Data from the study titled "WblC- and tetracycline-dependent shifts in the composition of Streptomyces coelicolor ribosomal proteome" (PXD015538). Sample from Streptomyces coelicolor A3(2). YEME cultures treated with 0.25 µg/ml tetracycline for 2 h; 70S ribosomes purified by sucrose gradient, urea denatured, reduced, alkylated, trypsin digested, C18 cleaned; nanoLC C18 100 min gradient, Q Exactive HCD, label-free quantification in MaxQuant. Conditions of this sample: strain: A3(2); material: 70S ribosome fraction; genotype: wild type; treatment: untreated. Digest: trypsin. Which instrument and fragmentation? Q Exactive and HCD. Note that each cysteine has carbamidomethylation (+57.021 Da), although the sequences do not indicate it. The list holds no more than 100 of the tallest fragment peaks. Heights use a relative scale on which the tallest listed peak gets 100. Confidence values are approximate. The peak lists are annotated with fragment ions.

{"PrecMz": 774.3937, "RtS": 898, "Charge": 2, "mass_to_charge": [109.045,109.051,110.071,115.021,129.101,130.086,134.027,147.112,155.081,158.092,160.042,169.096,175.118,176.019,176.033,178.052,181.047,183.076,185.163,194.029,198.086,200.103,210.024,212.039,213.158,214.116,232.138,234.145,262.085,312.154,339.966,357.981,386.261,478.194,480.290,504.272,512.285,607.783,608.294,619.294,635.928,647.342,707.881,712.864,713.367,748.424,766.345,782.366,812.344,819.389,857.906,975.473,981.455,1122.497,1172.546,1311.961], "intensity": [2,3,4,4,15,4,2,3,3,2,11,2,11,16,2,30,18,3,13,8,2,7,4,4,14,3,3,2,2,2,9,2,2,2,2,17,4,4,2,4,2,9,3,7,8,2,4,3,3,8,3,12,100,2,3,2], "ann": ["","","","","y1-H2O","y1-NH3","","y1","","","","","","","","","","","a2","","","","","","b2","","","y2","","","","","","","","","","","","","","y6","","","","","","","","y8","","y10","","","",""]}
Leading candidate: IVVNM(ox)GVGDAARDSK, probability 90%
Mods: oxidation on M5
Theoretical neutral mass: 1546.7773 Da
Bond coverage: 6 of 14
From protein: Large ribosomal subunit protein uL5 (rplE, Q9L0C8)
Residues: 39-53
Protein's organism: Streptomyces coelicolor
Stretches of unproven order: I1-V2, V3-M5, G6-V7, G8-D9, A10-D13